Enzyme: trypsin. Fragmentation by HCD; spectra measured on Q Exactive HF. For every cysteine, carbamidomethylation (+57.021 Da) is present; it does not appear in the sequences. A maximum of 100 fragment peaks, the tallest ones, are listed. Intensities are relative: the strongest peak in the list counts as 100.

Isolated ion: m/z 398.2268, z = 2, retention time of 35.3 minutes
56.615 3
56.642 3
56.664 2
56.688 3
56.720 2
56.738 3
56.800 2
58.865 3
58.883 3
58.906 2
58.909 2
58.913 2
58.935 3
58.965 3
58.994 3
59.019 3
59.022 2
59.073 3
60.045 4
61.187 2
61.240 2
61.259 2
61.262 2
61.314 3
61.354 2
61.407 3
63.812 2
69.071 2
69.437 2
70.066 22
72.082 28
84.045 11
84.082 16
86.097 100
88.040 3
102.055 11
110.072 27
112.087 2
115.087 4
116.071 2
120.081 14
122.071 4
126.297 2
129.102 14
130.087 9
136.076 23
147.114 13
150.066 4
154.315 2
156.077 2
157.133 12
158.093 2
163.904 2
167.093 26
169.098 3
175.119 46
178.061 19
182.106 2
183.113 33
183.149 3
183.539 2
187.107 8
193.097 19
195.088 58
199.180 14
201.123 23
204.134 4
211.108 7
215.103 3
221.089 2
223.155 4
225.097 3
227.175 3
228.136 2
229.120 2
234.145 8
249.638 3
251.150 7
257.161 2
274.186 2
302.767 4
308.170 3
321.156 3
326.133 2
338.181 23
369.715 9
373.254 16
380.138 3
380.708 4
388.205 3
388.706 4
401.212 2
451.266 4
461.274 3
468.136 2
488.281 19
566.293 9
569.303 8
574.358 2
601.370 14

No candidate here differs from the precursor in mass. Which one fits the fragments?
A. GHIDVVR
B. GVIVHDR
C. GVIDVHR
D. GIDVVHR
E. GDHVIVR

(A)
Tally of matched b and y ions: 8 for A, 2 for B, 2 for C, 2 for D and 3 for E.

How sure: 0.99
Ion assignments: 72.082: immonium V, 86.097: immonium L/I, 88.040: immonium D, 110.072: immonium H, 112.087: immonium R-NH3, 158.093: y1-NH3, 167.093: a2, 175.119: y1, 187.107: int(DV-CO), 195.088: b2, 215.103: int(DV), 223.155: int(HI-CO), 251.150: int(HI), 257.161: y2-NH3, 274.186: y2, 308.170: b3, 369.715: y6++, 373.254: y3, 488.281: y4, 601.370: y5